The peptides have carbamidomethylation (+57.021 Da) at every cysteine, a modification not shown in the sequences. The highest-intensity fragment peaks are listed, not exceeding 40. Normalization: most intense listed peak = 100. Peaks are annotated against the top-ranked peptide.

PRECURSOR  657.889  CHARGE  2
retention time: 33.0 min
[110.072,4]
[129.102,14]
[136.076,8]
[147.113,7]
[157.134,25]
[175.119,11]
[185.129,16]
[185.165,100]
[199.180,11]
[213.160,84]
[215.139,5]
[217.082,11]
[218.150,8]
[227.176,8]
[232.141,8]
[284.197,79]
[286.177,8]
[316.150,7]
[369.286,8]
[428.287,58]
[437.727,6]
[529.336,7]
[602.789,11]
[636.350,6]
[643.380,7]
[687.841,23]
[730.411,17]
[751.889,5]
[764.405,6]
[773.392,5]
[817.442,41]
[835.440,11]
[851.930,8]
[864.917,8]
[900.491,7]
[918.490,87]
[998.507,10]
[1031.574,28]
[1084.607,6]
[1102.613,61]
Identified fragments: 185.165 is a2; 918.490 is y9; 213.160 is b2; 284.197 is b3; 1102.613 is y11; 428.287 is y4; 817.442 is y8; 1031.574 is y10; 157.134 is int. IA-CO; 730.411 is y7; 185.129 is int. IA; 129.102 is y1-H2O; 286.177 is int. AIT; 218.150 is y2; 147.113 is y1; 643.380 is y6; 529.336 is y5; 1084.607 is y11-H2O; 215.139 is int. IT
Match: VIAITSSNTPLAK
Certainty: 99%
Chemical formula: C58H103N15O19 | Theoretical neutral mass: 1313.7555 Da | Backbone bonds with an ion: 10 of 12 | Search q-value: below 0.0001
Looks chimeric with: TDVYAQAVYQR, 2+, precursor 657.33. Ions: 175.119 is y1; 217.082 is b2; 316.150 is b3; 636.350 is y5; 764.405 is y6; 835.440 is y7; 998.507 is y8

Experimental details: The material is from Burkholderia sp. H5.7(2011). Two Burkholderia strains isolated from uranium-contaminated soil were grown in microcosms with or without uranyl nitrate to study how they cope with uranium stress. Cell proteomes from treated and untreated cultures at day 1, the time of maximum uranium depletion, were compared by label-free shotgun proteomics alongside genome sequencing. Recorded for this sample: strain: SRS-46; genome: SAMN08567954; material: cells; treatment: untreated (no uranium); dose: 0 µM uranium; time: 1 day; medium: 4 M medium with 0.04% yeast extract. The digest was prepared with trypsin. Source instrument: Q Exactive.